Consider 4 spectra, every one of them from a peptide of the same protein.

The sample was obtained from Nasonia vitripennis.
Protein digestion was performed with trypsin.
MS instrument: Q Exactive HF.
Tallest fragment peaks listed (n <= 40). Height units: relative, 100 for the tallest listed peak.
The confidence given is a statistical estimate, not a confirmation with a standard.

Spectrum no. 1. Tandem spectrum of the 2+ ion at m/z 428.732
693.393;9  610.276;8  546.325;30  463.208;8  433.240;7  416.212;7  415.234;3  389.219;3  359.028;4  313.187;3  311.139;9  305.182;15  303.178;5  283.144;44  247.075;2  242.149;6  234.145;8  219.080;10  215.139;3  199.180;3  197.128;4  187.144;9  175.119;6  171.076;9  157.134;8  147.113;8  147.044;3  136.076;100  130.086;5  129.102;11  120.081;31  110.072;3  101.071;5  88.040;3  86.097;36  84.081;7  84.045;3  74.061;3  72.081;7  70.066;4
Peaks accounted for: [(147.113, "y1 +K"), (234.145, "y2 +S"), (305.182, "y3 +A"), (433.240, "y4 +Q"), (546.325, "y5 +L"), (693.393, "y6 +F"), (311.139, "b2 +YF"), (129.102, "y1-H2O"), (130.086, "y1-NH3"), (415.234, "y4-H2O"), (416.212, "y4-NH3"), (283.144, "a2"), (242.149, "int. LQ"), (313.187, "int. LQA"), (389.219, "int. FLQ"), (84.045, "Q-NH3 immonium"), (84.081, "K-NH3 immonium"), (86.097, "L/I immonium"), (101.071, "Q immonium"), (120.081, "F immonium"), (136.076, "Y immonium")]
Rank 1: YFLQASK
Assignment confidence: 99%

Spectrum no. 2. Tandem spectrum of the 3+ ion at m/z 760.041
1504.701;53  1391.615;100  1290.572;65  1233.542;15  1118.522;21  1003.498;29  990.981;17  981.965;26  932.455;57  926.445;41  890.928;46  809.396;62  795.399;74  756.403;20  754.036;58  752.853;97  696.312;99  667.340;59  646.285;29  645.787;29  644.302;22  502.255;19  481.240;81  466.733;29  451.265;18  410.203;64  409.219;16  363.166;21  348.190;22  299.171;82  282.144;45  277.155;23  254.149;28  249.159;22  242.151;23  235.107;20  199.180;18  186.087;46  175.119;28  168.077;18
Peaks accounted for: [(175.119, "y1 +R"), (451.265, "y3 +YI"), (667.340, "y5 +SE"), (795.399, "y6 +Q"), (932.455, "y7 +H"), (466.733, "y7^2+"), (1003.498, "y8 +A"), (502.255, "y8^2+"), (1118.522, "y9 +D"), (1233.542, "y10 +D"), (1290.572, "y11 +G"), (645.787, "y11^2+"), (1391.615, "y12 +T"), (696.312, "y12^2+"), (1504.701, "y13 +I"), (752.853, "y13^2+"), (809.396, "y14^2+ +I"), (890.928, "y15^2+ +Y"), (926.445, "y16^2+ +A"), (186.087, "b2 +QG"), (299.171, "b3 +I"), (981.965, "y17-NH3^2+"), (168.077, "b2-H2O"), (282.144, "b3-NH3"), (409.219, "b4-H2O"), (410.203, "b4-NH3"), (481.240, "b5-NH3"), (644.302, "b6-NH3"), (756.403, "b7-H2O"), (754.036, "prec-H2O^3+"), (235.107, "int. AY"), (242.151, "int. IQ"), (249.159, "int. YI-CO"), (277.155, "int. YI"), (348.190, "int. AYI"), (363.166, "int. QAY"), (646.285, "y11^2+ iso1")]
Rank 1: QGIQAYIITGDDAHQSEYIR
Assignment confidence: 99%

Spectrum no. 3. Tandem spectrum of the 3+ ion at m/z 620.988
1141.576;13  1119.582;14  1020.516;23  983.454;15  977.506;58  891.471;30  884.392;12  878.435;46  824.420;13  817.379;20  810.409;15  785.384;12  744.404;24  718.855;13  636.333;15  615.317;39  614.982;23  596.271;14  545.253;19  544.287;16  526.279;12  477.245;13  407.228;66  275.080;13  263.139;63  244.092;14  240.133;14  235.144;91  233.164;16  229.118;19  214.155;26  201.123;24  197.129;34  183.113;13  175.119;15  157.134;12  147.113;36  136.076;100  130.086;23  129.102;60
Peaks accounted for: [(147.113, "y1 +K"), (407.228, "y3 +PY"), (544.287, "y4 +H"), (744.404, "y6 +SI"), (891.471, "y7 +F"), (1020.516, "y8 +E"), (1119.582, "y9 +V"), (810.409, "y13^2+"), (129.102, "y1-H2O"), (130.086, "y1-NH3"), (526.279, "y4-H2O"), (596.271, "b5-H2O"), (824.420, "b7-NH3"), (718.855, "b12-H2O^2+"), (214.155, "a2"), (614.982, "prec-H2O^3+"), (615.317, "prec-NH3^3+"), (183.113, "int. SI-H2O"), (201.123, "int. SI"), (229.118, "int. VE"), (244.092, "int. NE"), (136.076, "Y immonium")]
Rank 1: QLNEEKVEFSIHPYK
Assignment confidence: 99%

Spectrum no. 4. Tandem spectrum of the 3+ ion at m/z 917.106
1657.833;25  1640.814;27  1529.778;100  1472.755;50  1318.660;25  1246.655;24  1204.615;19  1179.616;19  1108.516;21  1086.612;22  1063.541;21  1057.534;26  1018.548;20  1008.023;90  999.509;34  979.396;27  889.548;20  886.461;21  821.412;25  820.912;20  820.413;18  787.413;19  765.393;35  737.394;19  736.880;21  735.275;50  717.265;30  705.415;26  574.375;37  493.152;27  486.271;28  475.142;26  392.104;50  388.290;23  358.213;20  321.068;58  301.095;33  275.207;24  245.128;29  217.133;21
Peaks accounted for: [(275.207, "y2 +KK"), (388.290, "y3 +L"), (574.375, "y4 +W"), (705.415, "y5 +M"), (1246.655, "y10"), (1472.755, "y12 +PE"), (736.880, "y12^2+"), (1529.778, "y13 +G"), (765.393, "y13^2+"), (1657.833, "y14 +Q"), (1008.023, "y17^2+ +PFL"), (1179.616, "y20^2+ +TLE"), (321.068, "b2 +C(cam)C(cam)"), (392.104, "b3 +A"), (493.152, "b4 +T"), (735.275, "b6 +LE"), (979.396, "b8 +PF"), (1640.814, "y14-NH3"), (820.413, "y14-H2O^2+"), (820.912, "y14-NH3^2+"), (999.509, "y17-NH3^2+"), (1063.541, "y18-H2O^2+"), (475.142, "b4-H2O"), (717.265, "b6-H2O"), (217.133, "int. PF-CO"), (245.128, "int. PF"), (358.213, "int. PFL"), (486.271, "int. PFLQ"), (821.412, "y14-NH3^2+ iso1")]
Rank 1: C(cam)C(cam)ATLEPFLQGPENNEALMWLKK
Assignment confidence: 99%

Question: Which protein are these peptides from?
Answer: Xaa-Pro aminopeptidase ApepP (100115136, A0A7M7G1Z4).

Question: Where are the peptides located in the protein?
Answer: QGIQAYIITGDDAHQSEYIR (24-43), YFLQASK (77-83), QLNEEKVEFSIHPYK (251-265), CCATLEPFLQGPENNEALMWLKK (588-610).

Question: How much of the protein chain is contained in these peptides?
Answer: That is 65 of 617 residues, so 11%.